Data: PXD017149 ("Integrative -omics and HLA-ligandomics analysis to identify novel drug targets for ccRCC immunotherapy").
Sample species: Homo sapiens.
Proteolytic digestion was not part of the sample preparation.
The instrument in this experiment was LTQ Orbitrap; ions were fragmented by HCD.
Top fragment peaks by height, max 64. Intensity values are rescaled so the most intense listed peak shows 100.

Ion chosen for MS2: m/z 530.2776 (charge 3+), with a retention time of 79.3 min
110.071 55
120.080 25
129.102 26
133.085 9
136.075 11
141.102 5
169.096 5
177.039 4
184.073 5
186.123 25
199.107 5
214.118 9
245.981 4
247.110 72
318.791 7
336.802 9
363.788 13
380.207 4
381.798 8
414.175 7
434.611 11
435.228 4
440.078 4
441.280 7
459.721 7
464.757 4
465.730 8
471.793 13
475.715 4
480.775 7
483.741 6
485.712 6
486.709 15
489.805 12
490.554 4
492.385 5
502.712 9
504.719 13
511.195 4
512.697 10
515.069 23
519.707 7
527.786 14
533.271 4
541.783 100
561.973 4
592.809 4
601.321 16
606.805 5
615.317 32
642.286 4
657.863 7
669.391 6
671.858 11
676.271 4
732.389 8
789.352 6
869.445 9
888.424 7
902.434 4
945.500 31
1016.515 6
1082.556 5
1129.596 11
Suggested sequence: NVKVLDFEHFLPM
Conf.: 0.99
Mass error: -0.6 ppm; Share of listed intensity explained: 50%; Protein: Myosin light polypeptide 6 (MYL6, P60660); Observed mass: 1587.811 Da
Fragment ions: 110.071 is H immonium; 120.080 is F immonium; 186.123 is a2; 214.118 is b2; 247.110 is y2; 414.175 is int. FEH; 441.280 is b4; 533.271 is b9-NH3 2+; 541.783 is b9 2+; 606.805 is b10-NH3 2+; 615.317 is b10 2+; 669.391 is b6; 671.858 is b11 2+; 945.500 is b8; 1082.556 is b9